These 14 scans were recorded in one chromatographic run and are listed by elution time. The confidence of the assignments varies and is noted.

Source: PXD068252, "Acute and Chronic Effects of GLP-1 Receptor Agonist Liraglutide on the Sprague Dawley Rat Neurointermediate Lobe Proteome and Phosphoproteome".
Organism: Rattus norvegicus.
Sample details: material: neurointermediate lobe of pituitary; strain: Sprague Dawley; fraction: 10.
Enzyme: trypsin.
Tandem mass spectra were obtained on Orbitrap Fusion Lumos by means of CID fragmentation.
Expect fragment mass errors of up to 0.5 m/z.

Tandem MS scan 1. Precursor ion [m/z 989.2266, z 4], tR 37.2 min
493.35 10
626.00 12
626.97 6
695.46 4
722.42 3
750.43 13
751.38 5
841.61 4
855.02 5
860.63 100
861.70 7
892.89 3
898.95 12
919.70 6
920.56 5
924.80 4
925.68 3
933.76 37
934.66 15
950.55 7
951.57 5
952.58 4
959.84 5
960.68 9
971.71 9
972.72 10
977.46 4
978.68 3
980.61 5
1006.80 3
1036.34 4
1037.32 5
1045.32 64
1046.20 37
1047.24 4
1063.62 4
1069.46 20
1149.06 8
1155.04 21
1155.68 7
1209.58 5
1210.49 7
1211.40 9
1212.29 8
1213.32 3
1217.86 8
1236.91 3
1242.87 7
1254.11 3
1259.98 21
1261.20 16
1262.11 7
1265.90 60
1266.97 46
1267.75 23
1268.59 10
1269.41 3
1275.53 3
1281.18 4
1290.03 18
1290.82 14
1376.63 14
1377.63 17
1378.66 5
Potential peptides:
- [TMTpro]-GM[Oxidation]PGSP[Oxidation]GGP[Oxidation]GNDGK[TMTpro]P[Oxidation]GPP[Oxidation]GSQGESGRP[Oxidation]GP[Oxidation]PGPSGPR 0.15
- [TMTpro]-GM[Oxidation]PGSP[Oxidation]GGP[Oxidation]GNDGK[TMTpro]P[Oxidation]GP[Oxidation]PGSQGESGRP[Oxidation]GPP[Oxidation]GPSGPR 0.10
- [TMTpro]-GMP[Oxidation]GSP[Oxidation]GGP[Oxidation]GNDGK[TMTpro]P[Oxidation]GP[Oxidation]PGSQGESGRP[Oxidation]GP[Oxidation]PGPSGPR 0.10
- none of these 0.65
Too few site-determining ions to place the modification firmly.
Peak annotations for the leading candidate: [(950.55, "y10"), (626.00, "y13^2+ +SGR"), (855.02, "y18^2+"), (1045.32, "y22^2+"), (1290.03, "y24^2+ +GK[TMTpro]"), (750.43, "b5"), (977.46, "b8 +P[Oxidation]GG"), (1376.63, "b12"), (933.76, "b14^2+ +GK[TMTpro]"), (1259.98, "b21^2+"), (751.38, "b5 iso1"), (951.57, "y10 iso1")]

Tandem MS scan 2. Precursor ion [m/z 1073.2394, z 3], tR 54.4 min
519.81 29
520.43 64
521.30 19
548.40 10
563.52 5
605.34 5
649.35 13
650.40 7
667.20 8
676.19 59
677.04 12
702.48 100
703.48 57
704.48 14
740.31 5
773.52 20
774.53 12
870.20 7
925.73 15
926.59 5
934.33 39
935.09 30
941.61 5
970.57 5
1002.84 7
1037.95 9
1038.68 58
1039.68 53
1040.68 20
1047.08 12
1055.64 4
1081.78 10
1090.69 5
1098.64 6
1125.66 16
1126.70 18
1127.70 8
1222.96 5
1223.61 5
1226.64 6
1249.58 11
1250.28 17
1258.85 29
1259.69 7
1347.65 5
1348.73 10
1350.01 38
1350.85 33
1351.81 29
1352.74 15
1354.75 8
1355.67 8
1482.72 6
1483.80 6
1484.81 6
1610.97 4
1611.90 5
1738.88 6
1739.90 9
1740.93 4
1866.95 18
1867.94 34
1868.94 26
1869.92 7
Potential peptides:
- [TMTpro]-GGTPPQQQQQ[Deamidated]QQQQPGASPPAAPGPK[TMTpro] 0.20
- [TMTpro]-GGTPPQQQQQQ[Deamidated]QQQPGASPPAAPGPK[TMTpro] 0.20
- [TMTpro]-GGTPPQQQQQQQ[Deamidated]QQPGASPPAAPGPK[TMTpro] 0.15
- [TMTpro]-GGTPPQQQQQQQQQ[Deamidated]PGASPPAAPGPK[TMTpro] 0.15
- none of these 0.30
Too few site-determining ions to place the modification firmly.
Peak annotations for the leading candidate: [(548.40, "y2 +PK[TMTpro]"), (605.34, "y3 +G"), (702.48, "y4 +P"), (773.52, "y5 +A"), (941.61, "y7 +PA"), (1038.68, "y8 +P"), (519.81, "y8^2+"), (1125.66, "y9 +S"), (563.52, "y9^2+"), (1350.85, "y12 +PGA"), (676.19, "y12^2+"), (1350.01, "y23^2+"), (520.43, "b3 +[TMTpro]-GGT"), (970.57, "b7"), (1098.64, "b8 +Q"), (1226.64, "b9 +Q"), (1355.67, "b10 +Q[Deamidated]"), (1483.80, "b11 +Q"), (1611.90, "b12 +Q"), (1739.90, "b13 +Q"), (1867.94, "b14 +Q"), (934.33, "b14^2+"), (1047.08, "b17^2+ +PGA"), (1090.69, "b18^2+ +S"), (1223.61, "b21^2+ +PPA"), (1258.85, "b22^2+ +A"), (925.73, "b14-H2O^2+"), (1037.95, "b17-H2O^2+"), (1081.78, "b18-H2O^2+"), (1249.58, "b22-H2O^2+"), (521.30, "b3 iso1"), (703.48, "y4 iso1"), (774.53, "y5 iso1"), (1351.81, "y12 iso1"), (1484.81, "b11 iso1"), (1740.93, "b13 iso1"), (1868.94, "b14 iso1")]

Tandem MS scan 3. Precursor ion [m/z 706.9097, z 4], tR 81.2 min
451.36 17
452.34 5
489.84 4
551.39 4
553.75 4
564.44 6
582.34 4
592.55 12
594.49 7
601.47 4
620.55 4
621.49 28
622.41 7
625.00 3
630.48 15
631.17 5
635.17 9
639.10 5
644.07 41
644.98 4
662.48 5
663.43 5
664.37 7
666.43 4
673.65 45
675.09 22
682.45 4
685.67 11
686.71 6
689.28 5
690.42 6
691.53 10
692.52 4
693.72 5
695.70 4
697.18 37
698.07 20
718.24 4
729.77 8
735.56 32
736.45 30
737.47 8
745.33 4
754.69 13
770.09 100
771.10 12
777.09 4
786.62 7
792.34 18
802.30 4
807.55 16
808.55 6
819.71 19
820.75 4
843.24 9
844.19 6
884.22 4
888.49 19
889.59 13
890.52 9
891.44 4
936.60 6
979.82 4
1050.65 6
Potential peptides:
- [TMTpro]-K[TMTpro]IQQGLFDVHNEAN[Deamidated]GIK[TMTpro] 0.95
Explained intensity: 62%
Peak annotations: [(451.36, "y1 +K[TMTpro]"), (564.44, "y2 +I"), (621.49, "y3 +G"), (736.45, "y4 +N[Deamidated]"), (807.55, "y5 +A"), (936.60, "y6 +E"), (1050.65, "y7 +N"), (594.49, "y8^2+ +H"), (644.07, "y9^2+ +V"), (770.09, "b8^2+"), (819.71, "b9^2+ +V"), (888.49, "b10^2+ +H"), (592.55, "b10^3+"), (673.65, "b12^3+ +NE"), (735.56, "b14^3+ +AN[Deamidated]"), (754.69, "b15^3+ +G"), (792.34, "b16^3+ +I"), (697.18, "b13^3+ or y16^3+"), (452.34, "y1 iso1"), (622.41, "y3 iso1"), (808.55, "y5 iso1")]

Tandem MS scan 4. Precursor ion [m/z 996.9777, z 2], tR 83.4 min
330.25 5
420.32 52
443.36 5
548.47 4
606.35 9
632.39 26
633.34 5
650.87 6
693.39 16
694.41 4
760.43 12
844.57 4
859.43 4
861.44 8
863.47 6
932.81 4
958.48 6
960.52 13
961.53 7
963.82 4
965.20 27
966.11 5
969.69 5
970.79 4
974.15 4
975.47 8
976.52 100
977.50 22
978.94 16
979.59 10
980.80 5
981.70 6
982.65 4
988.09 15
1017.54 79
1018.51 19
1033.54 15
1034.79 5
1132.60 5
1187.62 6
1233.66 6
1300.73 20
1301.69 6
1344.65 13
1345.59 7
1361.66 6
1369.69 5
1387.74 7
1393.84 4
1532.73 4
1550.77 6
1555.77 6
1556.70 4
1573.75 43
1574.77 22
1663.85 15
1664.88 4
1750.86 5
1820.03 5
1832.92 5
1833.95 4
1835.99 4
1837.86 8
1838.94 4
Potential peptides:
- [TMTpro]-DPDQTDGPGLSYLSSH 0.99
Explained intensity: 82%
Peak annotations: [(330.25, "y3 +SSH"), (443.36, "y4 +L"), (606.35, "y5 +Y"), (693.39, "y6 +S"), (863.47, "y8 +GL"), (960.52, "y9 +P"), (1017.54, "y10 +G"), (1132.60, "y11 +D"), (1233.66, "y12 +T"), (1361.66, "y13 +Q"), (1573.75, "y15 +PD"), (420.32, "b1 +[TMTpro]-D"), (632.39, "b3 +PD"), (760.43, "b4 +Q"), (861.44, "b5 +T"), (976.52, "b6 +D"), (1033.54, "b7 +G"), (1187.62, "b9 +PG"), (1300.73, "b10 +L"), (1387.74, "b11 +S"), (1550.77, "b12 +Y"), (1663.85, "b13 +L"), (1750.86, "b14 +S"), (1837.86, "b15 +S"), (1344.65, "y13-NH3"), (1555.77, "y15-H2O"), (844.57, "b5-NH3"), (958.48, "b6-H2O"), (1369.69, "b11-H2O"), (1532.73, "b12-H2O"), (1820.03, "b15-H2O"), (988.09, "p-H2O^2+"), (633.34, "b3 iso1"), (694.41, "y6 iso1"), (961.53, "y9 iso1"), (977.50, "b6 iso1"), (1018.51, "y10 iso1"), (1301.69, "b10 iso1"), (1345.59, "y13-NH3 iso1"), (1574.77, "y15 iso1"), (1664.88, "b13 iso1"), (1838.94, "b15 iso1")]

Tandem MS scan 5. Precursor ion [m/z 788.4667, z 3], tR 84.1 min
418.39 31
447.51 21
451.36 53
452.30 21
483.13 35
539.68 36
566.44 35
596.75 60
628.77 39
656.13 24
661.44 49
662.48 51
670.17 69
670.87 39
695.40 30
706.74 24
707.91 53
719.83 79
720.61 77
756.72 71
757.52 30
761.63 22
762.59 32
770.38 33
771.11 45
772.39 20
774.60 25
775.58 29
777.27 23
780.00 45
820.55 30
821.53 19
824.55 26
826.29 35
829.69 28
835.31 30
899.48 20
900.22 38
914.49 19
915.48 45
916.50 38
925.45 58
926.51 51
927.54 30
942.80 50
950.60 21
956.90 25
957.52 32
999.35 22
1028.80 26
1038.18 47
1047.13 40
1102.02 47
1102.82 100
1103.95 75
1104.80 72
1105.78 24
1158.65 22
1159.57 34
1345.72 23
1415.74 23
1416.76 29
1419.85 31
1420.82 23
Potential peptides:
- [TMTpro]-K[TMTpro]GVAINFVTEEDK[TMTpro] picked at isotope +1 0.80
- [TMTpro]-K[TMTpro]GVAIN[Deamidated]FVTEEDK[TMTpro] 0.15
The extra dalton could be deamidation or an isotope peak.
Peak annotations for the leading candidate: [(451.36, "y1 +K[TMTpro]"), (566.44, "y2 +D"), (695.40, "y3 +E"), (824.55, "y4 +E"), (925.45, "y5 +T"), (447.51, "b3^2+ +[TMTpro]-K[TMTpro]GV"), (483.13, "b4^2+ +A"), (539.68, "b5^2+ +I"), (596.75, "b6^2+ +N"), (670.17, "b7^2+ +F"), (719.83, "b8^2+ +V"), (770.38, "b9^2+ +T"), (899.48, "b11^2+ +EE"), (956.90, "b12^2+ +D"), (452.30, "y1 iso1")]

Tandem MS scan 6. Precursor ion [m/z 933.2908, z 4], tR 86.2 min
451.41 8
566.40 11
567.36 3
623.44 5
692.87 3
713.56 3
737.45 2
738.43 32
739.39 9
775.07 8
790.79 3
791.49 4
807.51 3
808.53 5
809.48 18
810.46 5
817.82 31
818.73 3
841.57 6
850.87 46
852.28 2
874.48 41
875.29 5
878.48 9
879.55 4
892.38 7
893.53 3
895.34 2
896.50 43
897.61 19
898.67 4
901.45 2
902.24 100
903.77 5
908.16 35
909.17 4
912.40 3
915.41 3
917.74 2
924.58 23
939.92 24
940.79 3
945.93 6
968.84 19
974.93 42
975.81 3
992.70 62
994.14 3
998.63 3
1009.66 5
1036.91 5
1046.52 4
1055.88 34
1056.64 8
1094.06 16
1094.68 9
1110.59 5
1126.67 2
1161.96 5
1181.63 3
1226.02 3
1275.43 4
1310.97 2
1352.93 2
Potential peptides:
- [TMTpro]-K[TMTpro]QSK[TMTpro]PVTTPEEIAQVATISAN[Deamidated]GDK[TMTpro] 0.98
Explained intensity: 58%
Peak annotations: [(451.41, "y1 +K[TMTpro]"), (566.40, "y2 +D"), (623.44, "y3 +G"), (738.43, "y4 +N[Deamidated]"), (809.48, "y5 +A"), (896.50, "y6 +S"), (1009.66, "y7 +I"), (1110.59, "y8 +T"), (1181.63, "y9 +A"), (841.57, "b7^2+"), (1161.96, "b13^2+"), (817.82, "b14^3+ +Q"), (1275.43, "b15^2+ +V"), (850.87, "b15^3+"), (1310.97, "b16^2+ +A"), (874.48, "b16^3+"), (908.16, "b17^3+ +T"), (1055.88, "b22^3+"), (1094.06, "b23^3+ +D"), (791.49, "y5-H2O"), (878.48, "y6-H2O"), (924.58, "a3"), (974.93, "y16^2+ or b19^3+"), (567.36, "y2 iso1"), (739.39, "y4 iso1"), (810.46, "y5 iso1"), (897.61, "y6 iso1")]

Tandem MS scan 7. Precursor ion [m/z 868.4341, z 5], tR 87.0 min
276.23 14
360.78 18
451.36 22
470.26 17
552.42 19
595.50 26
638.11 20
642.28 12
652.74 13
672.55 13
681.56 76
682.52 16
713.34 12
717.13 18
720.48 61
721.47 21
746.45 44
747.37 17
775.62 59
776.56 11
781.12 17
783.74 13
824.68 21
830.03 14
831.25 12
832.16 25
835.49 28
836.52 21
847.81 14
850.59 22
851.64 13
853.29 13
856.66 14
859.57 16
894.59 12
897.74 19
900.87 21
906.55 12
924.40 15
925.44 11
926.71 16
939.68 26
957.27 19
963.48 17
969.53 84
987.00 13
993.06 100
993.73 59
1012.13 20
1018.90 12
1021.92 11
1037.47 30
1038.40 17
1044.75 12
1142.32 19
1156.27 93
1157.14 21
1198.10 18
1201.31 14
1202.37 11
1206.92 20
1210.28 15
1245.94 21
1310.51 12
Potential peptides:
- [TMTpro]-SPEQPAGSDTPSELVLSGHGPAAEASGAAGDPADADPATK[TMTpro] picked at isotope +1 0.90
Explained intensity: 31%
Peak annotations: [(451.36, "y1 +K[TMTpro]"), (552.42, "y2 +T"), (720.48, "y4 +PA"), (360.78, "y4^2+"), (835.49, "y5 +D"), (906.55, "y6 +A"), (595.50, "y9^2+ +PAD"), (681.56, "y11^2+ +GD"), (717.13, "y12^2+ +A"), (781.12, "y14^2+ +GA"), (824.68, "y15^2+ +S"), (1198.10, "y36^3+"), (746.45, "b4"), (1210.28, "b22^2+"), (1245.94, "b23^2+ +A"), (1201.31, "b22-H2O^2+"), (721.47, "y4 iso1"), (747.37, "b4 iso1")]

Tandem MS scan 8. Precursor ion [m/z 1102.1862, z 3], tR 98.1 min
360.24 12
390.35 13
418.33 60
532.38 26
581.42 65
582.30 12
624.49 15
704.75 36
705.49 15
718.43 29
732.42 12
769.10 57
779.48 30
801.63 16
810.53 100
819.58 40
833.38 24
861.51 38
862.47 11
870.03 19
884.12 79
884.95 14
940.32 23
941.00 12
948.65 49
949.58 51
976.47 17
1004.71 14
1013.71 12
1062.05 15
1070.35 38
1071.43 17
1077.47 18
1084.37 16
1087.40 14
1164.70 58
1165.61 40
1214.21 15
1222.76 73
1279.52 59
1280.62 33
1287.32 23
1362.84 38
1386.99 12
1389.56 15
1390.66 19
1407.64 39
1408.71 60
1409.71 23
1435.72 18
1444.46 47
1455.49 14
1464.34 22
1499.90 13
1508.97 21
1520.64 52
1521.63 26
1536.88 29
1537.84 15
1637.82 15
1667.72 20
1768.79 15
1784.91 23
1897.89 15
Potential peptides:
- [TMTpro]-IYC[Trioxidation]EDK[TMTpro]QTFLQDSEDDGETAAGGR 0.90
Explained intensity: 69%
Peak annotations: [(360.24, "y4"), (532.38, "y6 +TA"), (718.43, "y8 +GE"), (833.38, "y9 +D"), (1077.47, "y11 +ED"), (1164.70, "y12 +S"), (1279.52, "y13 +D"), (1407.64, "y14 +Q"), (1520.64, "y15 +L"), (1667.72, "y16 +F"), (1768.79, "y17 +T"), (1222.76, "y20^2+ +DK[TMTpro]Q"), (1287.32, "y21^2+ +E"), (1362.84, "y22^2+ +C[Trioxidation]"), (1444.46, "y23^2+ +Y"), (418.33, "b1 +[TMTpro]-I"), (581.42, "b2 +Y"), (732.42, "b3 +C[Trioxidation]"), (861.51, "b4 +E"), (976.47, "b5 +D"), (1408.71, "b6 +K[TMTpro]"), (1536.88, "b7 +Q"), (769.10, "b7^2+"), (1637.82, "b8 +T"), (819.58, "b8^2+"), (1784.91, "b9 +F"), (1013.71, "b11^2+ +LQ"), (1508.97, "b21^2+"), (1062.05, "b12-H2O^2+"), (1464.34, "b20-H2O^2+"), (1499.90, "b21-H2O^2+"), (390.35, "a1"), (704.75, "y14^2+ or b6^2+"), (948.65, "y10 or y18^2+"), (582.30, "b2 iso1"), (862.47, "b4 iso1"), (1165.61, "y12 iso1"), (1280.62, "y13 iso1"), (1409.71, "b6 iso1"), (1521.63, "y15 iso1"), (1537.84, "b7 iso1")]

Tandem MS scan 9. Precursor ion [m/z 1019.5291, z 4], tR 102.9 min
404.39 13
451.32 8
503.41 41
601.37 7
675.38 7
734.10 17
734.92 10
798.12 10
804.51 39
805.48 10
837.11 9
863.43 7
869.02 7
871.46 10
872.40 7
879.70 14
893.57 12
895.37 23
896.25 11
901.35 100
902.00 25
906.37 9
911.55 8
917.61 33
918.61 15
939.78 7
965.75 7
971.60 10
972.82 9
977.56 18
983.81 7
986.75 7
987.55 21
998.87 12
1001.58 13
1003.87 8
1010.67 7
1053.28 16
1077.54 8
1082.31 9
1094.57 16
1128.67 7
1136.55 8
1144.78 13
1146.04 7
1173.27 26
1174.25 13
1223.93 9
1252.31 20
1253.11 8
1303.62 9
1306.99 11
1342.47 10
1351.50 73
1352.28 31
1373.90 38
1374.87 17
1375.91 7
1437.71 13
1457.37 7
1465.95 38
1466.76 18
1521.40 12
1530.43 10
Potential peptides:
- [TMTpro]-VVPGFIVQGGDPTGTGTGGESVYGAPFK[TMTpro]DEFHSR picked at isotope +1 0.90
Explained intensity: 60%
Peak annotations: [(675.38, "y5"), (1466.76, "y9"), (734.10, "y9^2+"), (798.12, "y11^2+ +GA"), (879.70, "y12^2+ +Y"), (1173.27, "y19^2+"), (1223.93, "y20^2+ +T"), (1252.31, "y21^2+ +G"), (869.02, "y22^3+ +T"), (1351.50, "y23^2+ +P"), (901.35, "y23^3+"), (939.78, "y24^3+ +D"), (1465.95, "y26^2+ +GG"), (977.56, "y26^3+"), (1053.28, "y28^3+ +VQ"), (404.39, "b1 +[TMTpro]-V"), (503.41, "b2 +V"), (804.51, "b5 +PGF"), (917.61, "b6 +I"), (601.37, "b9^2+ +VQG"), (1373.90, "b11 +GD"), (1001.58, "b19^2+"), (1144.78, "b8 or y18^2+"), (805.48, "b5 iso1"), (918.61, "b6 iso1"), (1374.87, "b11 iso1")]

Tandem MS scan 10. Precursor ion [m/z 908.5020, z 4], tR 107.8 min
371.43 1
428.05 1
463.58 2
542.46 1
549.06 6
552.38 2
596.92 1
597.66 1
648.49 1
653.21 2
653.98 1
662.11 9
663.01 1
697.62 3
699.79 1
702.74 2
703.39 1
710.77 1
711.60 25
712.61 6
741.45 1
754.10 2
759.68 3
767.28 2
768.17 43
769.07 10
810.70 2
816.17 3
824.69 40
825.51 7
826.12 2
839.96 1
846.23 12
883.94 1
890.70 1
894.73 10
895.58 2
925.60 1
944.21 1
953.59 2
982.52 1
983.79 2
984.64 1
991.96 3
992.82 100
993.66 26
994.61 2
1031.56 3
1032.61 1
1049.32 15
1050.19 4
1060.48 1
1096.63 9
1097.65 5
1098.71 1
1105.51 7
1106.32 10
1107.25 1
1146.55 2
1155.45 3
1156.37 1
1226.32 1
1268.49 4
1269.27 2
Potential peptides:
- [TMTpro]-HIADLAGNPEVILPVPAFNVIN[Deamidated]GGSHAGNK[TMTpro] 0.80
- [TMTpro]-HIADLAGNPEVILPVPAFNVINGGSHAGN[Deamidated]K[TMTpro] 0.15
Too few site-determining ions to place the modification firmly.
Peak annotations for the leading candidate: [(1031.56, "y8"), (810.70, "y13^2+"), (894.73, "y15^2+ +PA"), (992.82, "y17^2+ +PV"), (1049.32, "y18^2+ +L"), (1105.51, "y19^2+ +I"), (1155.45, "y20^2+ +V"), (1268.49, "y22^2+ +PE"), (1096.63, "b8"), (549.06, "b8^2+"), (711.60, "b11^2+ +PEV"), (768.17, "b12^2+ +I"), (824.69, "b13^2+ +L"), (662.11, "b10^2+ or y17^3+"), (846.23, "y14^2+ or y22^3+"), (1032.61, "y8 iso1"), (1097.65, "b8 iso1")]

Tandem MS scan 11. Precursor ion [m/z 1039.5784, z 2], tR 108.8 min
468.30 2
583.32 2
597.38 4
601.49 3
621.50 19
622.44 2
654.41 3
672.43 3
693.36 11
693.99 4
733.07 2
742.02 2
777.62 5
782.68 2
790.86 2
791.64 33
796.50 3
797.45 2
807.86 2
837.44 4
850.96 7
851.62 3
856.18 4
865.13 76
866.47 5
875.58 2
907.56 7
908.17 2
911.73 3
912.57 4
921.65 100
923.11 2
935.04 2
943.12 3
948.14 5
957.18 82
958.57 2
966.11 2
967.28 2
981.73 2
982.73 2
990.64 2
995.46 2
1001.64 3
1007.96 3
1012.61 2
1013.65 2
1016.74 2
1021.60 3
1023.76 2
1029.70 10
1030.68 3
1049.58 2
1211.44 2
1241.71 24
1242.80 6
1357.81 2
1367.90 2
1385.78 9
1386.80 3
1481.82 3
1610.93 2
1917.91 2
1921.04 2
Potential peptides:
- [TMTpro]-YEK[TMTpro]PDGSPVFIAF 0.99
Explained intensity: 72%
Peak annotations: [(693.36, "y6"), (837.44, "y8 +GS"), (1481.82, "y11 +K[TMTpro]PD"), (468.30, "b1 +[TMTpro]-Y"), (597.38, "b2 +E"), (1029.70, "b3 +K[TMTpro]"), (1241.71, "b5 +PD"), (1385.78, "b7 +GS"), (791.64, "b9^2+ +PV"), (865.13, "b10^2+ +F"), (921.65, "b11^2+ +I"), (957.18, "b12^2+ +A"), (1012.61, "b3-NH3"), (1367.90, "b7-H2O"), (1001.64, "a3"), (1242.80, "b5 iso1"), (1386.80, "b7 iso1")]

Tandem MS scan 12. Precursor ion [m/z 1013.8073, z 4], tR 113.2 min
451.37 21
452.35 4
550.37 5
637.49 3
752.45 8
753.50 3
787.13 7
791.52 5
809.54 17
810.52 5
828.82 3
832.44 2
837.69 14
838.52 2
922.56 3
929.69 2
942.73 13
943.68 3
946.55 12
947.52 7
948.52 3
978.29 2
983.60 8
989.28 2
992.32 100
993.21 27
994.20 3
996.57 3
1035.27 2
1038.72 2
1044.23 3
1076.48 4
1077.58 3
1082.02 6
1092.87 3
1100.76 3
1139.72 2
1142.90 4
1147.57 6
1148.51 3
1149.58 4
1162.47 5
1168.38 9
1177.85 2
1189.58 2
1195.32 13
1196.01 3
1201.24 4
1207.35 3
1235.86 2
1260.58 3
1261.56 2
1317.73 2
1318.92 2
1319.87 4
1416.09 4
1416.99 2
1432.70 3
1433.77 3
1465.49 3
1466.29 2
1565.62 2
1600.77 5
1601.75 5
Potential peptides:
- [TMTpro]-QGNIDNPPK[TMTpro]TPLVPGFEC[Carbamidomethyl]SGIVEALGDSVK[TMTpro] picked at isotope +1 0.98
Explained intensity: 57%
Peak annotations: [(451.37, "y1 +K[TMTpro]"), (550.37, "y2 +V"), (637.49, "y3 +S"), (752.45, "y4 +D"), (809.54, "y5 +G"), (922.56, "y6 +L"), (1189.58, "y20^2+"), (832.44, "b5"), (946.55, "b6 +N"), (787.13, "b9^2+ +PPK[TMTpro]"), (837.69, "b10^2+ +T"), (942.73, "b12^2+ +PL"), (992.32, "b13^2+ +V"), (1142.90, "b16^2+ +PGF"), (1465.49, "b22^2+"), (791.52, "y5-H2O"), (452.35, "y1 iso1"), (753.50, "y4 iso1"), (810.52, "y5 iso1"), (947.52, "b6 iso1")]

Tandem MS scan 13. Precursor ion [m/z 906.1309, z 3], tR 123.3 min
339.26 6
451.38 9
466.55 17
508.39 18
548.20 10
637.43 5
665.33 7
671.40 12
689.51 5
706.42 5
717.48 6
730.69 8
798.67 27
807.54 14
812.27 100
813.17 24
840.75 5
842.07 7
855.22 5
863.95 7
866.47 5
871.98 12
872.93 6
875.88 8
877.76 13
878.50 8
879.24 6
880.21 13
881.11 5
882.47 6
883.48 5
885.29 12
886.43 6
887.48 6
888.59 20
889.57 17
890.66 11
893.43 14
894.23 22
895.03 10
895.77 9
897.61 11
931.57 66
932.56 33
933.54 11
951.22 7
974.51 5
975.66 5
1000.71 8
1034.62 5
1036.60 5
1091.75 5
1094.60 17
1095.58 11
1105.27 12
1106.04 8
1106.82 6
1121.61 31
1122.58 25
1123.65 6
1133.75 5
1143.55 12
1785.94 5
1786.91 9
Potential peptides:
- [TMTpro]-GMGGFYGFPLQYYPYYGK[TMTpro] 0.90
Explained intensity: 52%
Peak annotations: [(451.38, "y1 +K[TMTpro]"), (508.39, "y2 +G"), (671.40, "y3 +Y"), (931.57, "y5 +PY"), (466.55, "y5^2+"), (1094.60, "y6 +Y"), (798.67, "y10^2+"), (871.98, "y11^2+ +F"), (974.51, "b7"), (1121.61, "b8 +F"), (730.69, "b11^2+ +PLQ"), (812.27, "b12^2+ +Y"), (1785.94, "b13 +Y"), (893.43, "b13^2+"), (1105.27, "b16^2+ +PYY"), (1133.75, "b17^2+ +G"), (932.56, "y5 iso1"), (1095.58, "y6 iso1"), (1122.58, "b8 iso1")]

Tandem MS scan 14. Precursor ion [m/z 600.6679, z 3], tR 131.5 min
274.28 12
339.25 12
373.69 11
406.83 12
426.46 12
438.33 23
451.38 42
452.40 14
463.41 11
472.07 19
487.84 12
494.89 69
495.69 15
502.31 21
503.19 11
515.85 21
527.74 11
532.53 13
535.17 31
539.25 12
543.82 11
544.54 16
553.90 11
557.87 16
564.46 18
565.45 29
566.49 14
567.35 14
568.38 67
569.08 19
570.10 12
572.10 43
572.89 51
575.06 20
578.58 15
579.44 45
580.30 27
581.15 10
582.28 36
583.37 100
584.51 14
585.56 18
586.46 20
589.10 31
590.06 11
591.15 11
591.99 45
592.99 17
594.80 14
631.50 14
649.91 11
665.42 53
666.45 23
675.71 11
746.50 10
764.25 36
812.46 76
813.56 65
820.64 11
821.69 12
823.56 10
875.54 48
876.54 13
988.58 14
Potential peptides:
- [TMTpro]-INVN[Deamidated]EIFYDLVR 0.95
Explained intensity: 35%
Peak annotations: [(274.28, "y2 +VR"), (502.31, "y4 +DL"), (665.42, "y5 +Y"), (812.46, "y6 +F"), (406.83, "y6^2+"), (463.41, "y7^2+ +I"), (527.74, "y8^2+ +E"), (585.56, "y9^2+ +N[Deamidated]"), (532.53, "b2 +[TMTpro]-IN"), (631.50, "b3 +V"), (746.50, "b4 +N[Deamidated]"), (875.54, "b5 +E"), (988.58, "b6 +I"), (494.89, "b6^2+"), (568.38, "b7^2+ +F"), (649.91, "b8^2+ +Y"), (764.25, "b10^2+ +DL"), (594.80, "p-H2O^3+"), (666.45, "y5 iso1"), (876.54, "b5 iso1")]